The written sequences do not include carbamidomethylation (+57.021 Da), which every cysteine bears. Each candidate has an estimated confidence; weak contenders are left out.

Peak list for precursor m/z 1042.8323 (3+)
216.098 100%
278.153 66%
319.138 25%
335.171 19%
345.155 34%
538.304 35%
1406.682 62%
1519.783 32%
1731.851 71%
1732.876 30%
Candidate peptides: {"SAGFNTALGDEGGFAPDLPSNREGLDFLMK": "low"}
Marked peaks:
216.098 100% "b3"
278.153 66% "y2"
319.138 25% "internal GFN"
335.171 19% "?"
345.155 34% "b4-H2O"
538.304 35% "y4"
1406.682 62% "y12"
1519.783 32% "y13"
1731.851 71% "y15"
1732.876 30% "?"

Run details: Source species: Microbacterium sp. LEw-1055. Recorded for this sample: strain: Viu22. Peptides were generated by digestion with trypsin. The peptides were measured on Q Exactive HF.